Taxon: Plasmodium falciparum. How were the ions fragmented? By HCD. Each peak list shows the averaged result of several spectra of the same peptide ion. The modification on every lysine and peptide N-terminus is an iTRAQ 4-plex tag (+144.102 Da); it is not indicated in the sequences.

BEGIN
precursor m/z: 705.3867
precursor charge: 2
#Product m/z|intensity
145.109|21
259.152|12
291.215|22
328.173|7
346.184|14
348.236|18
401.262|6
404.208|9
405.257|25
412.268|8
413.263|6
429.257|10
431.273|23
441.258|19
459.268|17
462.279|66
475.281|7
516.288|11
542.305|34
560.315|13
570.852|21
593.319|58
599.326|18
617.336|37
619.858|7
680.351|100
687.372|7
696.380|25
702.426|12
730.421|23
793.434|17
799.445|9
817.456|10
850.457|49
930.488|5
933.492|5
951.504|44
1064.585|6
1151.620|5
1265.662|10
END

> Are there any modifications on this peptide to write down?
Negative.

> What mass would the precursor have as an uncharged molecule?
Neutral mass = 2 × (m/z − 1.00728) = 1408.759 Da.

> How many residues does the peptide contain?
It has 12 residues.

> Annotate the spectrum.
y1: 291.215
y2: 348.236
y3: 405.257
y4: 462.279
y5: 593.319
y6: 680.351
y7: 793.434
y8: 850.457
y9: 951.504
y10: 1064.585
y11: 1151.620
b1: 259.152
b2: 346.184
b3: 459.268
b4: 560.315
b5: 617.336
b6: 730.421
b7: 817.456
y9-H2O: 933.492
b2-H2O: 328.173
b3-H2O: 441.258
b4-H2O: 542.305
b5-H2O: 599.326
b7-H2O: 799.445
b8-H2O: 930.488
a3: 431.273
a6: 702.426
precursor-H2O 2+: 696.380
cleaved tag: 145.109

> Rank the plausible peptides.
NSLTGLSMGGGK - 99%

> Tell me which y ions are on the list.
y1, y2, y3, y4, y5, y6, y7, y8, y9, y10 and y11.

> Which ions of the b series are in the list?
b1, b2, b3, b4, b5, b6 and b7.